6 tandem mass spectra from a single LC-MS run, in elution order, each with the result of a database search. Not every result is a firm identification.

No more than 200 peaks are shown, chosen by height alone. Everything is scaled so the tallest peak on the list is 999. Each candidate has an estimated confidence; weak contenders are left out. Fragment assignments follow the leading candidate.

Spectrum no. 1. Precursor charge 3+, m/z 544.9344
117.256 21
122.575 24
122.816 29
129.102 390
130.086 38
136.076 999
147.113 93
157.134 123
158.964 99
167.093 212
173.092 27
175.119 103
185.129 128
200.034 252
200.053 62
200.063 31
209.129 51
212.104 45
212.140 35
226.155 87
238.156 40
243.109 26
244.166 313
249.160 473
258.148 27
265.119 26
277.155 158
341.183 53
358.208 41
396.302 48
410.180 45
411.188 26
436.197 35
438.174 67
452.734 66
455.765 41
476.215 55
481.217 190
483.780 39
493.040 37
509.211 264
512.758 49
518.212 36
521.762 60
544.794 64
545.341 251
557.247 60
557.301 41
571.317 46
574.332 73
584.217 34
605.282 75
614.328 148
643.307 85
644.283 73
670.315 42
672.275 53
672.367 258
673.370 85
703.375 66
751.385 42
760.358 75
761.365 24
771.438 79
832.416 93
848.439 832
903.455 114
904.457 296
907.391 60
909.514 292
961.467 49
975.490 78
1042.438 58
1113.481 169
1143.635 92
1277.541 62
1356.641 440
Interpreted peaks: 147.11 [y1], 244.17 [y2], 358.21 [y3], 557.30 [y5], 614.33 [y6], 751.39 [y7], 848.44 [y8], 521.76 [y9 2+], 643.31 [y12 2+], 1356.64 [y13], 760.36 [y14 2+], 277.16 [b2], 129.10 [y1-H2O], 130.09 [y1-NH3], 226.16 [y2-H2O], 341.18 [y3-NH3], 670.32 [y13-NH3 2+], 249.16 [a2], 212.10 [int. NP], 243.11 [int. QN], 438.17 [int. GADH(+57.02)], 605.28 [int. PHGAQN], 136.08 [immonium Y]
First choice: IYAGADH(+57.02)PHGAQNPK
Certainty: moderate

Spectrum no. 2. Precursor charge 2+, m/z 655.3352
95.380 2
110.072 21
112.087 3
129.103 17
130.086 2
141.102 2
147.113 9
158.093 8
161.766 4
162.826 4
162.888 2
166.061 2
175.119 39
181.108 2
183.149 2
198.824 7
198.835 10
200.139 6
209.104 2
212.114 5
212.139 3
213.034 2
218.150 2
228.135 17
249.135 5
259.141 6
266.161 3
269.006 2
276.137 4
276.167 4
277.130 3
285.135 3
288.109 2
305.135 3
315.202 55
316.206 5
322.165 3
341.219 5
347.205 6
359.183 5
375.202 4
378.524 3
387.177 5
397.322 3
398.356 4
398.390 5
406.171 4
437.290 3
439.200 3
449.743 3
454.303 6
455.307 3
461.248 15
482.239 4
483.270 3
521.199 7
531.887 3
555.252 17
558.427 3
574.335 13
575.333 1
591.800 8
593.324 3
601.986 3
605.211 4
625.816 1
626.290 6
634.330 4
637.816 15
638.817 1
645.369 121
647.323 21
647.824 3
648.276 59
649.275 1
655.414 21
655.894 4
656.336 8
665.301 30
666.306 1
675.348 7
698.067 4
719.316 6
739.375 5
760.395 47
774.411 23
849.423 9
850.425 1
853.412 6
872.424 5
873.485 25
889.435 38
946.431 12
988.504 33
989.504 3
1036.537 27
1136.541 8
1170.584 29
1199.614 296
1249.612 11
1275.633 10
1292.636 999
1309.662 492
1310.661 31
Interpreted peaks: 175.12 [y1], 276.17 [y2], 347.21 [y3], 461.25 [y4], 574.34 [y5], 645.37 [y6], 760.40 [y7], 889.44 [y8], 988.50 [y9], 166.06 [b1], 322.17 [b2], 665.30 [b5], 849.42 [b7], 482.24 [b8 2+], 158.09 [y1-NH3], 259.14 [y2-NH3], 305.14 [b2-NH3], 648.28 [b5-NH3], 719.32 [b6-NH3], 946.43 [b8-NH3], 1309.66 [precursor], 110.07 [immonium H], 112.09 [immonium R-NH3], 575.33 [y5 M+1], 649.28 [b5-NH3 M+1], 666.31 [b5 M+1], 850.43 [b7 M+1], 989.50 [y9 M+1], 1310.66 [precursor M+1]
First choice: (+27.99)-HRVEDALNATR
Certainty: strong

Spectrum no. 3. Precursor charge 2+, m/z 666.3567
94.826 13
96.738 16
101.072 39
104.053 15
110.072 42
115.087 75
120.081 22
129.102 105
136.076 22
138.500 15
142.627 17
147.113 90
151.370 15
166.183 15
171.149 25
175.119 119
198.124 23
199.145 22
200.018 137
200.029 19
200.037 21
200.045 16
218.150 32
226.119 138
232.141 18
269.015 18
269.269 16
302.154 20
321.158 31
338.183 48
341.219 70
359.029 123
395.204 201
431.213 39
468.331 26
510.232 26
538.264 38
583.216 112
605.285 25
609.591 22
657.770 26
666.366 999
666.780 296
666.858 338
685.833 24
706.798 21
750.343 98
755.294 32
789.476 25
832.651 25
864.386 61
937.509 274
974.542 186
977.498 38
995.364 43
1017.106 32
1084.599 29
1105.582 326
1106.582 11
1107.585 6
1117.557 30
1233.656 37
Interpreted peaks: 175.12 [y1], 338.18 [y2], 395.20 [y3], 510.23 [y4], 864.39 [y7], 199.15 [b2], 468.33 [b4], 937.51 [b8], 321.16 [y2-NH3], 977.50 [b9-NH3], 171.15 [a2], 101.07 [immonium Q], 136.08 [immonium Y]
First choice: VVIRPEQN(+0.98)GYR
Certainty: very strong

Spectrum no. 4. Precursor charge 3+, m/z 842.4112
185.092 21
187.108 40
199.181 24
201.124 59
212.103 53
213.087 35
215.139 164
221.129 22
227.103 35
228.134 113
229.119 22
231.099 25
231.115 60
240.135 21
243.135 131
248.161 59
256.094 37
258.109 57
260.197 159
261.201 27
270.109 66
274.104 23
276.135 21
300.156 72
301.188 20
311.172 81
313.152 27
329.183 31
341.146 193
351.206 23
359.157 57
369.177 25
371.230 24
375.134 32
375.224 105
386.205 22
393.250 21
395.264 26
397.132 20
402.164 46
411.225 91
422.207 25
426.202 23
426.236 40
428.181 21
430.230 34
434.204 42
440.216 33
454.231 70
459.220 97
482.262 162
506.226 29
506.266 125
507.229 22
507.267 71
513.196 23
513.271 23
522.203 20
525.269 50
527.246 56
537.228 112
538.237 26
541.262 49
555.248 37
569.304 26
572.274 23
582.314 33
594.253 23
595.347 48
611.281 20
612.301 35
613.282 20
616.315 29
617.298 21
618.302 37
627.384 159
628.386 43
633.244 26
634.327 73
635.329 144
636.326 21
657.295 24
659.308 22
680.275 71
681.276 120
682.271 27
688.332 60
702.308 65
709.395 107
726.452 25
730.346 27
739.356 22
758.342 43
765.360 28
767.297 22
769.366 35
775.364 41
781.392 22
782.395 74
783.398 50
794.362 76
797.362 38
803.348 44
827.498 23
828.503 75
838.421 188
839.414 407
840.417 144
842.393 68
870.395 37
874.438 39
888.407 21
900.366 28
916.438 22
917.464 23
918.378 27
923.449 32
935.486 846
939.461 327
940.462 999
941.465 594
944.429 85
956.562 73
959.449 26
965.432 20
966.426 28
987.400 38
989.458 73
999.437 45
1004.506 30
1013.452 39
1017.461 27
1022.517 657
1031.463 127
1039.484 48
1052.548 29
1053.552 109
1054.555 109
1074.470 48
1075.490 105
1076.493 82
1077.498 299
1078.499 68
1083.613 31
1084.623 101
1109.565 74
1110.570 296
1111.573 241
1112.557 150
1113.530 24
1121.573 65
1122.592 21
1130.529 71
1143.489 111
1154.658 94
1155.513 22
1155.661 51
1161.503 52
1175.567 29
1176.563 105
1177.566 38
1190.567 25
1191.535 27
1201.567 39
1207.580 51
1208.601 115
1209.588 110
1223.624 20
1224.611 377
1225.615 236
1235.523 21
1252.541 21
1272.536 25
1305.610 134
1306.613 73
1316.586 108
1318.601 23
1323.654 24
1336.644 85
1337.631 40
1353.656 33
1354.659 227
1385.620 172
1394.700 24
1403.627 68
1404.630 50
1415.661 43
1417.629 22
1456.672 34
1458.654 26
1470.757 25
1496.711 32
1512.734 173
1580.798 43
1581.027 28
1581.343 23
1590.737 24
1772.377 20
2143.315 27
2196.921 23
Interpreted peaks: 248.16 [y2], 411.23 [y3], 482.26 [y4], 595.35 [y5], 709.40 [y6], 838.42 [y7], 935.49 [y8], 1022.52 [y9], 1121.57 [y10], 1323.65 [y12], 1580.80 [y15], 243.14 [b2], 300.16 [b3], 797.36 [b7], 944.43 [b8], 1031.46 [b9], 1130.53 [b10], 1201.57 [b11], 1316.59 [b12], 1403.63 [b13], 702.31 [b13 2+], 965.43 [b18 2+], 917.46 [y8-H2O], 1004.51 [y9-H2O], 1013.45 [b9-H2O], 1385.62 [b13-H2O], 215.14 [a2], 769.37 [a7], 916.44 [a8], 256.09 [int. ADS-H2O], 274.10 [int. ADS], 341.15 [int. PEN], 428.18 [int. SPEN], 454.23 [int. PENI], 525.27 [int. PENIA], 688.33 [int. PENIAY], 1404.63 [b13 M+1]
First choice: LEGVC(+57.02)THFSVADSVSPENIAYTK selected as M+1
Certainty: very strong

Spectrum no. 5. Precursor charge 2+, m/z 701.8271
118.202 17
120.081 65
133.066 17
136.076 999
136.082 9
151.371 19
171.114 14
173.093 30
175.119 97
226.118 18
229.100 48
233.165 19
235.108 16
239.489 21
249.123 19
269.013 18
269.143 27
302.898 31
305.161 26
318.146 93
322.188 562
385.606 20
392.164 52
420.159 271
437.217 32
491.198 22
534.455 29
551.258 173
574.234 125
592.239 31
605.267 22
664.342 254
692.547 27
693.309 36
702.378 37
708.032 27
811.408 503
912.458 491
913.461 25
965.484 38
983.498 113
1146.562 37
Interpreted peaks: 175.12 [y1], 322.19 [y2], 437.22 [y3], 551.26 [y4], 664.34 [y5], 811.41 [y6], 912.46 [y7], 983.50 [y8], 1146.56 [y9], 420.16 [b3], 491.20 [b4], 592.24 [b5], 305.16 [y2-NH3], 965.48 [y8-H2O], 574.23 [b5-H2O], 229.10 [a2], 392.16 [a3], 693.31 [precursor-NH3 2+], 173.09 [int. AT], 235.11 [int. YA], 249.12 [int. TF], 120.08 [immonium F], 136.08 [immonium Y], 913.46 [y7 M+1]
First choice: C(+39.99)LYATFLNDFR
Certainty: moderate

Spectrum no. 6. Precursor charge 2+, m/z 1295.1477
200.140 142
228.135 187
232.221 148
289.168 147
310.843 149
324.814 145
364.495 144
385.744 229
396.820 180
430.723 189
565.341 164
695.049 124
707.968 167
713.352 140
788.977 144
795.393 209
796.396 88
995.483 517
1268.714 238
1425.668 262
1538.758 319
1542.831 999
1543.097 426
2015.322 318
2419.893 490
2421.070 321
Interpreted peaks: 795.39 [y7], 995.48 [y9], 1425.67 [y13], 1538.76 [y14], 228.14 [b2], 200.14 [a2], 796.40 [y7 M+1]
First choice: NLLTTQFTMIADMIAESNFTAQK selected as M+1
Certainty: weak

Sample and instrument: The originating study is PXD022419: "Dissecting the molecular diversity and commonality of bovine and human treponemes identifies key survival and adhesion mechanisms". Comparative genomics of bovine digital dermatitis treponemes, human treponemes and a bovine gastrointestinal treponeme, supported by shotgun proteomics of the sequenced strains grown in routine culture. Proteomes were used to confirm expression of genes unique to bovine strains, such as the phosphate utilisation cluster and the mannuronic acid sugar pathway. Sample details: organism: Treponema phagedenis; material: cell pellet. The peptides result from digestion with trypsin. Instrument used: Q Exactive.